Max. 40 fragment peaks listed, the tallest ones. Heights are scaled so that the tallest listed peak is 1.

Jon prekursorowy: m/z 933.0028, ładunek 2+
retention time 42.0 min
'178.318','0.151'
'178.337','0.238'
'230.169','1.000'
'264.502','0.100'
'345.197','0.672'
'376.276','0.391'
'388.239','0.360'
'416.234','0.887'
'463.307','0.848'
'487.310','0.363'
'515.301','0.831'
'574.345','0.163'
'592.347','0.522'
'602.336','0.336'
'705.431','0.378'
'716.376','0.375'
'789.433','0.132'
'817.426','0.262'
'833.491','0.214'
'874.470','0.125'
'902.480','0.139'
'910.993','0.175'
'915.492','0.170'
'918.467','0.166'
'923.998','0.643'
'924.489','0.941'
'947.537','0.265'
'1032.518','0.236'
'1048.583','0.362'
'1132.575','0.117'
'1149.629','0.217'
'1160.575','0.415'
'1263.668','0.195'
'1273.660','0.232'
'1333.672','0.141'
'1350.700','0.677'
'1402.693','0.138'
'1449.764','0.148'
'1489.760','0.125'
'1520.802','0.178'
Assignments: 230.169 tag ion, 924.489 precursor-NH3^2, 416.234 b2, 463.307 y2, 515.301 b3, 1350.700 y10, 345.197 b1, 923.998 precursor-H2O^2, 592.347 y3, 1160.575 b9, 376.276 y1, 705.431 y4, 716.376 b5, 487.310 a3, 1048.583 y7, 388.239 a2, 602.336 b4, 947.537 y6, 817.426 b6, 1032.518 b8, 1273.660 b10, 1149.629 y8, 833.491 y5, 1263.668 y9, 1520.802 y12, 918.467 b7, 574.345 y3-H2O, 1449.764 y11, 1333.672 y10-NH3, 1402.693 b11, 789.433 a6, 1132.575 a9
Call: [TMT6plex]-DAVSNTTNQLESK[TMT6plex] - 99%
Modifications: a TMT 6/10/11-plex tag on the N-terminus and a TMT 6/10/11-plex tag on K13
Calculated mass: 1863.9944 Da
Cleavages seen: 12 of 12
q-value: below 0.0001
Taxon: Homo sapiens

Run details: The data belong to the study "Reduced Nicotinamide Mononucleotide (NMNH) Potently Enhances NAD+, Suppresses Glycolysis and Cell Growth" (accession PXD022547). Organism(s): Homo sapiens. Sample conditions: material: cultured cells. Proteolysis: trypsin. These are HCD spectra acquired on Orbitrap Fusion Lumos.